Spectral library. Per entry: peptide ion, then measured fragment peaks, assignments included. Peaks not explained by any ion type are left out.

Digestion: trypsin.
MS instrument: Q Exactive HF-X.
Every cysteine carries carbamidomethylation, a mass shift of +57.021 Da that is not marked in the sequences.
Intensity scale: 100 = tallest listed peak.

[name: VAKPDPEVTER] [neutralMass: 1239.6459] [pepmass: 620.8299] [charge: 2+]
# mz	int [%]	Ion
143.12	6	a2
171.11	5	b2
175.12	15	y1
185.09	3	internal-PD-28
200.14	29	internal-AK
213.09	4	internal-PD
226.15	2	internal-KP
299.21	3	b3
341.18	5	internal-KPD
365.69	5	y6^2
405.21	2	y3
471.73	7	y8^2
504.28	5	y4
511.29	6	b5
527.27	4	y9-17^2
535.78	24	y9^2
571.29	3	y10^2
713.35	2	y6-17
730.37	100	y6
845.40	7	y7
925.43	2	y8-17
942.45	99	y8
1070.54	3	y9
Confidence: very strong, 99%

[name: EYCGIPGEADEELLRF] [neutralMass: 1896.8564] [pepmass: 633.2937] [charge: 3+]
# mz	int [%]	Ion
102.06	34	a1
120.08	100	F immonium
133.04	26	C(cam) immonium
136.07	70	Y immonium
143.12	13	internal-GI-28
155.08	24	internal-PG
171.11	17	internal-GI
187.07	14	internal-GE
218.06	18	internal-CG
265.12	14	a2
284.12	34	internal-PGE
322.19	32	y2
331.14	19	internal-CGI
355.16	19	internal-PGEA
435.13	27	b3-18
435.27	23	y3
470.19	27	internal-PGEAD
492.15	20	b4-18
510.16	15	b4
548.35	32	y4
623.25	18	b5
638.31	13	y11^2
677.40	37	y5
806.44	32	y6
921.47	47	y7
992.50	31	y8
1178.56	22	y10
Confidence: very strong, 99%

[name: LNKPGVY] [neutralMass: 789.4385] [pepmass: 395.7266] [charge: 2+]
# mz	int [%]	Ion
136.08	59	Y immonium
155.08	20	internal-PG
182.08	60	y1
211.11	10	b2-17
226.15	14	internal-KP
228.13	8	b2
243.15	9	internal-NK
254.15	48	internal-PGV
281.15	10	y2
382.24	17	internal-KPGV
435.22	100	y4
493.28	7	b5-17
563.32	38	y5
592.34	10	b6-17
609.37	6	b6
660.34	8	y6-17
677.36	48	y6
Confidence: very strong, 98%